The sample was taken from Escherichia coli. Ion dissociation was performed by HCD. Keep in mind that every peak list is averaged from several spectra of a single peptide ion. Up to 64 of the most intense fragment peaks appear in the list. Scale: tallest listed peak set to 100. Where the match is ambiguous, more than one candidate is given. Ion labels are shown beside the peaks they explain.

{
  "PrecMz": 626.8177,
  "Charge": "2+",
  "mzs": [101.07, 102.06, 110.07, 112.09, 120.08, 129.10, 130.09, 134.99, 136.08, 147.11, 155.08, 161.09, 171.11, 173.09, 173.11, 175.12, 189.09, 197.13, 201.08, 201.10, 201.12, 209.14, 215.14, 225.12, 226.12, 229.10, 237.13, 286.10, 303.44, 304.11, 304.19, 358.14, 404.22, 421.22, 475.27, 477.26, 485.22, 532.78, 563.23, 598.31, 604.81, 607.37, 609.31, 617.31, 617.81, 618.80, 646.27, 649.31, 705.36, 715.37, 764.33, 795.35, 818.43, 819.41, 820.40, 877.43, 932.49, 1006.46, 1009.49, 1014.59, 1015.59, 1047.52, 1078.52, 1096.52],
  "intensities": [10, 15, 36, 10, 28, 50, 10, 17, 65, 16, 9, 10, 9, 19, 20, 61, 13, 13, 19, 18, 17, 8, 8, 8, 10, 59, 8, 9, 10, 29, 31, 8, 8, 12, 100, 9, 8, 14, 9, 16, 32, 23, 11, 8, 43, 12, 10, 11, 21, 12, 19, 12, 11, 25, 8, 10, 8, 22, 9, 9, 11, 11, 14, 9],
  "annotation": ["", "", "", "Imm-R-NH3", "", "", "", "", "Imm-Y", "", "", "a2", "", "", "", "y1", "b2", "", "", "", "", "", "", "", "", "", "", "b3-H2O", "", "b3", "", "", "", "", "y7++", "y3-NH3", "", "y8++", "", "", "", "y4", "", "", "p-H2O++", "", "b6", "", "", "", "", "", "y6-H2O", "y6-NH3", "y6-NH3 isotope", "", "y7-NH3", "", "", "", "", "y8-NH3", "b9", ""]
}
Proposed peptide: TSDLNDLYRR (confidence 90%)
Modifications: none | Calculated monoisotopic mass: 1251.6208 Da | Backbone bonds with an ion: 4 of 9 | From protein: DNA-directed RNA polymerase subunit beta' (rpoC, P0A8T7) | Residues: 262-271 | Taxon: Escherichia coli